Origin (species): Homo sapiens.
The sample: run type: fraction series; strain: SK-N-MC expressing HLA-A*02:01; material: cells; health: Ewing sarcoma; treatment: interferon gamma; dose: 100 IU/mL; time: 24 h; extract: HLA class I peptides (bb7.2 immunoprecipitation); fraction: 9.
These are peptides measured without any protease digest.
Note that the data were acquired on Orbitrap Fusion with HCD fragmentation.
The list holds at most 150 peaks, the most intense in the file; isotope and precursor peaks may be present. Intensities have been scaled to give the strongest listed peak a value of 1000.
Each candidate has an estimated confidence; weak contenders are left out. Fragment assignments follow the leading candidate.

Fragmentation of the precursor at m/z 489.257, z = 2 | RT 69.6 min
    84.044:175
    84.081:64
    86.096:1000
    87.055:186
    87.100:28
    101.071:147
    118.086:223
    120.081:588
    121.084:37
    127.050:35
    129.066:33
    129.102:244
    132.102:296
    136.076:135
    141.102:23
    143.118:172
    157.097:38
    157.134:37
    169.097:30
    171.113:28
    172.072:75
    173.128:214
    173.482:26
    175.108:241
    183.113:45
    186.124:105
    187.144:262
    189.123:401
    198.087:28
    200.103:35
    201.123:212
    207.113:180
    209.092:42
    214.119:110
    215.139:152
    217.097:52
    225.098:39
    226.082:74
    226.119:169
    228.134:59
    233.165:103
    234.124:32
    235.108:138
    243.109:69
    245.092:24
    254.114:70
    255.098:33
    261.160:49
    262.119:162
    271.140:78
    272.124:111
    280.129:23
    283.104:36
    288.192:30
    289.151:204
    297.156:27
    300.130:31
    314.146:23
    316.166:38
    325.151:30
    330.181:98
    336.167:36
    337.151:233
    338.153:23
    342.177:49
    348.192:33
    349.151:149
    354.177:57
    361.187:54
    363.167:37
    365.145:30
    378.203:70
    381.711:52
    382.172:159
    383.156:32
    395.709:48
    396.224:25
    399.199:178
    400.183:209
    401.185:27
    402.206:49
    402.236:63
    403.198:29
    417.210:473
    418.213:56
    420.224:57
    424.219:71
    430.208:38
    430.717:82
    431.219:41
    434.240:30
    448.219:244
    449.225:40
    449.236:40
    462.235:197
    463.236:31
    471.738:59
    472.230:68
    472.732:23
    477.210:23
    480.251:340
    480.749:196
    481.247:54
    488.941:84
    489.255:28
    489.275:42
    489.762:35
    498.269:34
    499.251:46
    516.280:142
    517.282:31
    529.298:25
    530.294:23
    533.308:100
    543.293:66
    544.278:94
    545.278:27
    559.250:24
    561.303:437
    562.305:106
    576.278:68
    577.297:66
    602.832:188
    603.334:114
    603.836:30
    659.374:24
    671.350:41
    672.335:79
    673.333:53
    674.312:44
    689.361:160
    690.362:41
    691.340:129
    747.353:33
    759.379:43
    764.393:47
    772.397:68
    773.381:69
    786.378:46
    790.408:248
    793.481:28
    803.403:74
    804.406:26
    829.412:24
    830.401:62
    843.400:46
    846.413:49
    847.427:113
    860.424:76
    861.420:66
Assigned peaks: 118.086 -> y1 +V, 175.108 -> y2 +G, 289.151 -> y3 +N, 417.210 -> y4 +Q, 516.280 -> y5 +V, 201.123 -> b2 +IS, 348.192 -> b3 +F, 462.235 -> b4 +N, 561.303 -> b5 +V, 689.361 -> b6 +Q, 803.403 -> b7 +N, 860.424 -> b8 +G, 157.097 -> y2-H2O, 271.140 -> y3-H2O, 272.124 -> y3-NH3, 399.199 -> y4-H2O, 400.183 -> y4-NH3, 499.251 -> y5-NH3, 846.413 -> y8-H2O, 183.113 -> b2-H2O, 330.181 -> b3-H2O, 543.293 -> b5-H2O, 544.278 -> b5-NH3, 671.350 -> b6-H2O, 672.335 -> b6-NH3, 786.378 -> b7-NH3, 843.400 -> b8-NH3, 173.128 -> a2, 434.240 -> a4, 533.308 -> a5, 480.251 -> prec-H2O^2, 489.255 -> prec^2, 172.072 -> internal NG, 186.124 -> internal NV-CO, 207.113 -> internal SF-CO, 214.119 -> internal NV, 217.097 -> internal SF-H2O, 228.134 -> internal VQ, 234.124 -> internal FN-CO, 235.108 -> internal SF, 243.109 -> internal QN, 262.119 -> internal FN, 300.130 -> internal QNG, 342.177 -> internal NVQ, 349.151 -> internal SFN, 361.187 -> internal FNV, 448.219 -> internal SFNV, 84.044 -> imm. Q-NH3, 86.096 -> imm. L/I, 87.055 -> imm. N, 101.071 -> imm. Q, 120.081 -> imm. F, 87.100 -> imm. L/I 13C, 121.084 -> imm. F 13C, 401.185 -> y4-NH3 13C, 418.213 -> y4 13C, 449.225 -> internal SFNV 13C, 463.236 -> b4 13C, 480.749 -> prec-H2O^2 13C, 481.247 -> prec-H2O^2 13C2, 517.282 -> y5 13C, 545.278 -> b5-NH3 13C, 562.305 -> b5 13C, 673.333 -> b6-NH3 13C, 690.362 -> b6 13C, 804.406 -> b7 13C, 861.420 -> b8 13C
Peptide candidates:
#1 ISFNVQNGV [99%]
Formula: C43H68N12O14; Monoisotopic mass: 976.4978 Da; Explained intensity: 60%; Backbone bonds with an ion: 7 of 8; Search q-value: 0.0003; Taxon: Homo sapiens; Order not shown by the fragments: I1-S2